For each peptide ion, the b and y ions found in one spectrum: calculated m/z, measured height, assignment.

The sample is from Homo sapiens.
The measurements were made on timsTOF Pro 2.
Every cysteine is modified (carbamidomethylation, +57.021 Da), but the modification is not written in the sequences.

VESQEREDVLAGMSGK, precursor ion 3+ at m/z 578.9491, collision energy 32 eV
229.118 41 b2
291.166 30 y3
422.207 9 y4
439.226 12 y9(2+)
479.228 54 y5
487.215 8 b8(2+)
550.265 49 y6
581.798 40 y11(2+)
646.319 24 y12(2+)
657.320 30 b12(2+)
663.349 30 y7
710.348 29 y13(2+)
729.353 24 b6
753.865 100 y14(2+)
818.386 33 y15(2+)
858.395 12 b7
877.445 32 y9
973.422 26 b8
1072.491 19 b9

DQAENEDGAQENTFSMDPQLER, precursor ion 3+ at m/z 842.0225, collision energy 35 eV
244.093 100 b2
304.162 50 y2
315.130 84 b3
379.196 43 y6(2+)
417.246 55 y3
444.173 46 b4
545.304 37 y4
558.215 37 b5
561.766 49 y9(2+)
612.290 38 y10(2+)
642.357 60 y5
669.311 84 y11(2+)
687.258 71 b6
757.384 38 y6
797.862 51 y13(2+)
802.285 55 b7
859.306 28 b8
888.424 40 y7
930.344 28 b9
975.456 45 y8
983.926 28 y17(2+)
1040.948 52 y18(2+)
1058.402 20 b10
1122.525 31 y9
1140.987 15 y20(2+)
1187.445 45 b11
1223.573 27 y10
1301.488 18 b12
1337.615 18 y11
1402.535 30 b13
1594.717 20 y13

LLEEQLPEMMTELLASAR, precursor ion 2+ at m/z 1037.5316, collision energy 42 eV
333.188 100 y3
613.319 59 b5
726.403 65 b6
1122.565 59 y10
1348.660 28 y12
1444.670 29 b12
1557.754 23 b13

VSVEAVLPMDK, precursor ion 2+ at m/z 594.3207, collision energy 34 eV
393.180 51 y3
486.256 42 b5
490.233 100 y4
603.317 82 y5
702.385 35 y6
773.423 59 y7
1001.534 8 y9
1088.566 59 y10

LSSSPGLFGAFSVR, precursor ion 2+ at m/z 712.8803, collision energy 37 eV
288.155 66 b3
472.240 94 b5
579.325 53 y5
636.346 100 y6
642.346 26 b7
783.415 36 y7
789.414 78 b8
896.499 91 y8
917.473 81 b10
953.520 82 y9
1050.573 87 y10
1137.605 83 y11
1224.637 73 y12
1311.669 25 y13

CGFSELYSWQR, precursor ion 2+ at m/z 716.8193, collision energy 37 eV
218.059 35 b2
365.128 42 b3
452.160 72 b4
489.257 39 y3
576.289 45 y4
581.202 24 b5
739.352 100 y5
852.436 8 y6
981.479 32 y7
1068.511 50 y8
1215.579 48 y9
1272.601 16 y10

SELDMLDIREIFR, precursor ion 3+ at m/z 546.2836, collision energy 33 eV
417.253 100 y6(2+)
435.271 12 y3
474.767 65 y7(2+)
531.309 29 y8(2+)
564.314 42 y4
596.829 35 y9(2+)
654.342 61 y10(2+)
710.884 78 y11(2+)
720.415 16 y5
775.406 47 y12(2+)
833.499 57 y6